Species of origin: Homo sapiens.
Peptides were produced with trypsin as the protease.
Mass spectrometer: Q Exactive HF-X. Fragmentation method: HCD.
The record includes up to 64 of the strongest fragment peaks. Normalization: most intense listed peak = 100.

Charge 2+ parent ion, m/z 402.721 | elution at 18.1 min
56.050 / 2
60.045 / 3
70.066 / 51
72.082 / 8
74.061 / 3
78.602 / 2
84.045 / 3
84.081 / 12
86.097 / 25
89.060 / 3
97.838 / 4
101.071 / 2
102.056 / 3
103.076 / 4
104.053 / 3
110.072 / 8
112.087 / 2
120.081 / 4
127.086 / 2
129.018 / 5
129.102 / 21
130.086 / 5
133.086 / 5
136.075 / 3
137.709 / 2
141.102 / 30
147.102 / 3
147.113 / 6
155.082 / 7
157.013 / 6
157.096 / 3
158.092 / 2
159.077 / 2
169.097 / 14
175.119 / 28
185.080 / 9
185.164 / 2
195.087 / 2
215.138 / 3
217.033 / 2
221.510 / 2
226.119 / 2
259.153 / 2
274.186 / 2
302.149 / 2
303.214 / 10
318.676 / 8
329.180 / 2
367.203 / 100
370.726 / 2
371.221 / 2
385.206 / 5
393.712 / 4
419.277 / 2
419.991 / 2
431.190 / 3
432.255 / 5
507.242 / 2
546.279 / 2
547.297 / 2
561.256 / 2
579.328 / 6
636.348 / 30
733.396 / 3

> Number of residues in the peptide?
It has 7 residues.

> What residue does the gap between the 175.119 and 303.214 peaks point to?
It works out to 128.095, which fits lysine (K) (residue mass 128.095).

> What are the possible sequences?
APGFEKR (99%)

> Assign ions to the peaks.
- 367.20: y6^2
- 70.07: imm. P
- 141.10: a2
- 636.35: y5
- 175.12: y1
- 169.10: b2
- 84.08: imm. K-17
- 303.21: y2
- 318.68: y5^2
- 155.08: internal PG
- 579.33: y4
- 432.26: y3
- 393.71: precursor-18^2
- 120.08: imm. F
- 733.40: y6
- 102.06: imm. E
- 84.05: imm. E-18
- 431.19: internal PGFE
- 158.09: y1-17
- 302.15: internal PGF
- 127.09: internal PG-28
- 226.12: b3
- 112.09: imm. R-17

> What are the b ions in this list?
b2 and b3.

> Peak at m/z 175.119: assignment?
That peak, m/z 175.119, is y1: the last residue (R), charge 1+.